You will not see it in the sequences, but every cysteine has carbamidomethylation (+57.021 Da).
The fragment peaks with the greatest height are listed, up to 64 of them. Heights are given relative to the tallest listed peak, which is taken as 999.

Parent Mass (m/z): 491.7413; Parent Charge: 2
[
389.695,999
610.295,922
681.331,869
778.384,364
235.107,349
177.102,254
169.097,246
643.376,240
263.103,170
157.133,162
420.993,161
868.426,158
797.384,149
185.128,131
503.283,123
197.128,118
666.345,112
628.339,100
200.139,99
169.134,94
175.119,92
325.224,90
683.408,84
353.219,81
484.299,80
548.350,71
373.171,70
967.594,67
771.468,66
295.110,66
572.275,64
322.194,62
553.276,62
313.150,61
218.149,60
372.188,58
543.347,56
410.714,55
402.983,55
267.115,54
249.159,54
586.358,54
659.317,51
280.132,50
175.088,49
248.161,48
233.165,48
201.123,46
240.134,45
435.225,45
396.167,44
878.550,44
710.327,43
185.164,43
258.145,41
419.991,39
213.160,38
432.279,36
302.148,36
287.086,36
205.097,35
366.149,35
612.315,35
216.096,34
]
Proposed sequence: GFPAGGSFSR
Confidence: almost certain, 99%
PTMs: none
Calculated monoisotopic mass: 981.4668 Da
Bonds covered: 5 of 9
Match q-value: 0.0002
Neutral mass: 981.468 Da
Ions assigned: 169.10 = internal PA | 175.12 = y1 | 177.10 = a2 | 205.10 = b2 | 235.11 = internal SF | 302.15 = b3 | 389.70 = y8^2 | 553.28 = y5 | 610.30 = y6 | 681.33 = y7 | 778.38 = y8
Probable second peptide in the scan: DFIKPVKPNTIAK, 3+, precursor 490.96. Ions: 218.15 = y2 | 263.10 = b2 | 432.28 = y4 | 643.38 = y6 | 771.47 = y7 | 967.59 = y9

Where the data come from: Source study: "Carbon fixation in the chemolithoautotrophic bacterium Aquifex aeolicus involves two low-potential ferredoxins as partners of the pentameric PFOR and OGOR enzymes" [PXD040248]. Sample species: Aquifex aeolicus. Recorded for this sample: strain: VF5; material: cells; medium: SME mineral medium with thiosulfate under H2/CO2; time: late exponential phase; extract: total protein extract (5% SDS), S-Trap digestion. Digestion protease: trypsin. Mass spectrometer: Q Exactive. Fragmentation method: HCD.